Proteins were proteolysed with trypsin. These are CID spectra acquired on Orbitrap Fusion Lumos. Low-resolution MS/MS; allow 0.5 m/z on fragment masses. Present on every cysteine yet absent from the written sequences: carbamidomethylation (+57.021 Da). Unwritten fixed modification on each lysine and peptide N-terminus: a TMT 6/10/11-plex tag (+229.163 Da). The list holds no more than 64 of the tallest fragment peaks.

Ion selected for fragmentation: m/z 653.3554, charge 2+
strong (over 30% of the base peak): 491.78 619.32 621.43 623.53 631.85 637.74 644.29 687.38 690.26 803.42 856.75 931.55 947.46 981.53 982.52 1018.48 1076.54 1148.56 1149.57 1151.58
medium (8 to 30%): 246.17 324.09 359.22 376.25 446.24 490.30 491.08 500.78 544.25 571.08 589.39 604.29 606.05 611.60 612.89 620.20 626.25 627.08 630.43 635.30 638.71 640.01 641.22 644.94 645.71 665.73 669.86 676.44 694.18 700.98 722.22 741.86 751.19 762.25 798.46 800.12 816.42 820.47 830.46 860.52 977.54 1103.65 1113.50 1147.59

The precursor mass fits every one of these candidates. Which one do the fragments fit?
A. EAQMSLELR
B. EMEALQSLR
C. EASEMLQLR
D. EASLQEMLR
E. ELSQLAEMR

The answer is B. Count of matched b and y ions: 3 for A, 10 for B, 3 for C, 5 for D and 5 for E.

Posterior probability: 0.99
Annotated peaks: [(644.29, "precursor-18(2+)"), (687.38, "y6"), (690.26, "b4"), (803.42, "b5"), (619.32, "b3"), (931.55, "b6"), (1018.48, "b7"), (947.46, "y8"), (490.30, "b2"), (1113.50, "b8-18"), (359.22, "b1"), (816.42, "y7"), (798.46, "y7-18")]